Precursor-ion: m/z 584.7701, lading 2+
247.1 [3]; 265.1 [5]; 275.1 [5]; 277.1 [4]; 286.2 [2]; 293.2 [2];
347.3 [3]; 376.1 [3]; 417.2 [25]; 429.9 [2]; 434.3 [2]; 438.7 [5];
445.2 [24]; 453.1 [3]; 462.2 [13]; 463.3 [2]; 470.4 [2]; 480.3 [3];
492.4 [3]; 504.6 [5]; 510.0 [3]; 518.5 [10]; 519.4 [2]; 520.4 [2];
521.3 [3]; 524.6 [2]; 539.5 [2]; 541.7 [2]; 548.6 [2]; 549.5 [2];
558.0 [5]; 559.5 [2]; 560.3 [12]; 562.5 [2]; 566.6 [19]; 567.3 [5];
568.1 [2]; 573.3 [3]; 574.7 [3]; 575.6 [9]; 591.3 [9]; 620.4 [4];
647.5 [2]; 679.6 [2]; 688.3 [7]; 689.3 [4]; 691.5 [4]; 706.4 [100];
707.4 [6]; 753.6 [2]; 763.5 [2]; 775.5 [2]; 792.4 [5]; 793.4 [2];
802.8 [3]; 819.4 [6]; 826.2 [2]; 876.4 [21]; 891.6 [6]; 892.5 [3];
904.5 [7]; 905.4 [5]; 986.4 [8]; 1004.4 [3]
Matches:
1) EYGLDEDTVK [secure, 99%]
Modifications: none
Chemical formula: C50H77N11O21
Calculated mass: 1167.5295 Da
Mass error: -3.3 ppm
Residues the ladder does not order: E1-Y2, T8-K10
Peak assignments:
247.1 [3] "n/a"; 265.1 [5] "a2"; 275.1 [5] "b2-H2O"; 277.1 [4] "n/a"; 286.2 [2] "n/a"; 293.2 [2] "b2";
347.3 [3] "y3"; 376.1 [3] "n/a"; 417.2 [25] "n/a"; 429.9 [2] "n/a"; 434.3 [2] "n/a"; 438.7 [5] "y8 2+";
445.2 [24] "b4-H2O or y4-NH3"; 453.1 [3] "n/a"; 462.2 [13] "y4"; 463.3 [2] "n/a"; 470.4 [2] "n/a"; 480.3 [3] "n/a";
492.4 [3] "n/a"; 504.6 [5] "n/a"; 510.0 [3] "n/a"; 518.5 [10] "n/a"; 519.4 [2] "n/a"; 520.4 [2] "n/a";
521.3 [3] "n/a"; 524.6 [2] "n/a"; 539.5 [2] "n/a"; 541.7 [2] "n/a"; 548.6 [2] "n/a"; 549.5 [2] "n/a";
558.0 [5] "n/a"; 559.5 [2] "n/a"; 560.3 [12] "b5-H2O"; 562.5 [2] "n/a"; 566.6 [19] "n/a"; 567.3 [5] "n/a";
568.1 [2] "n/a"; 573.3 [3] "y5-H2O"; 574.7 [3] "n/a"; 575.6 [9] "p-H2O 2+"; 591.3 [9] "y5"; 620.4 [4] "n/a";
647.5 [2] "n/a"; 679.6 [2] "n/a"; 688.3 [7] "y6-H2O"; 689.3 [4] "n/a"; 691.5 [4] "n/a"; 706.4 [100] "y6";
707.4 [6] "n/a"; 753.6 [2] "n/a"; 763.5 [2] "n/a"; 775.5 [2] "n/a"; 792.4 [5] "n/a"; 793.4 [2] "n/a";
802.8 [3] "n/a"; 819.4 [6] "y7"; 826.2 [2] "n/a"; 876.4 [21] "y8"; 891.6 [6] "n/a"; 892.5 [3] "n/a";
904.5 [7] "n/a"; 905.4 [5] "n/a"; 986.4 [8] "n/a"; 1004.4 [3] "b9-H2O"

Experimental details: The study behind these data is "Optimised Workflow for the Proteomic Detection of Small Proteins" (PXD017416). Species of origin: Bacillus subtilis subsp. subtilis str. 168. Proteins were cut into peptides with trypsin. Ions fragmented via CID. MS2 resolution: low (0.5 m/z tolerance).